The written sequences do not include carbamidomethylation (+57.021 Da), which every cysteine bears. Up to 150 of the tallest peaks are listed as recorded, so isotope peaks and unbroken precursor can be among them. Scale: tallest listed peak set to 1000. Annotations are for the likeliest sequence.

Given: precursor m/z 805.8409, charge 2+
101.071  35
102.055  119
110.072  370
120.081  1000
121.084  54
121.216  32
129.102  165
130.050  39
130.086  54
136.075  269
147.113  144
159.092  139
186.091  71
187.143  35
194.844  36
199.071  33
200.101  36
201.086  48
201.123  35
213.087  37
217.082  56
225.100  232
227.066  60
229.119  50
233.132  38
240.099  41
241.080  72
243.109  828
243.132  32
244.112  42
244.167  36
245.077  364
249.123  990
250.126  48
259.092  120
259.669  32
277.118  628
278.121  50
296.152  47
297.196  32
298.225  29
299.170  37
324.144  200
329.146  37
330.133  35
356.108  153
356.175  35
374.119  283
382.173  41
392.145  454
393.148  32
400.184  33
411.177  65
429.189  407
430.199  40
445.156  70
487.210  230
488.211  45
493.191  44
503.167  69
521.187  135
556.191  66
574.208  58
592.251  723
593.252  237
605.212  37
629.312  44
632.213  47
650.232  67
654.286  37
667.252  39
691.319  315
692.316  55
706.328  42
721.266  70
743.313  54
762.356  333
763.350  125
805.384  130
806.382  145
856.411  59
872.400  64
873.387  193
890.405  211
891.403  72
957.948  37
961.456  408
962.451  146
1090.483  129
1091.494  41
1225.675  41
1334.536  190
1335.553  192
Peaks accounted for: imm. Q = 101.071; imm. E = 102.055; imm. H = 110.072; imm. F = 120.081; imm. F M+1 = 121.084; imm. Y = 136.075; imm. W = 159.092; AQ internal = 200.101; EA internal = 201.086; ED-CO internal = 217.082; y2-H2O = 225.100; ED-H2O internal = 227.066; EE-H2O internal = 241.080; y2 = 243.109; y2 M+1 = 244.112; ED internal = 245.077; a2 = 249.123; a2 M+1 = 250.126; EE internal = 259.092; b2 = 277.118; b2 M+1 = 278.121; WH-CO internal = 296.152; QAV internal = 299.170; WH internal = 324.144; EAQ internal = 329.146; EDE-H2O internal = 356.108; EDE internal = 374.119; b3 = 392.145; b3 M+1 = 393.148; EAQA internal = 400.184; y3-H2O = 411.177; y3 = 429.189; DEEA internal = 445.156; YWH internal = 487.210; YWH internal M+1 = 488.211; a4 = 493.191; b4 = 521.187; y4 = 592.251; y4 M+1 = 593.252; b5-H2O = 632.213; b5 = 650.232; y5 = 691.319; b6 = 721.266; y6 = 762.356; y7-H2O = 872.400; y7-NH3 = 873.387; y8 = 961.456; y8 M+1 = 962.451
Putative IDs: {"FEDEEAQAVYWHS": 0.99}
PTMs: none; Formula: C73H95N17O25; Monoisotopic mass: 1609.6685 Da; Intensity explained: 78%; Protein match: Threonine--tRNA ligase 1, cytoplasmic (TARS1, P26639); Organism: Homo sapiens; Precursor neutral mass: 1609.667 Da

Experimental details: Derived from Homo sapiens. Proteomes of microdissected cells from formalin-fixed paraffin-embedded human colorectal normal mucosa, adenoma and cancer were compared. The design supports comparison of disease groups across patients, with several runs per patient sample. Sample details: material: colorectal tissue, microdissected cells (FFPE); clinical group: cancer. Acquired with HCD fragmentation.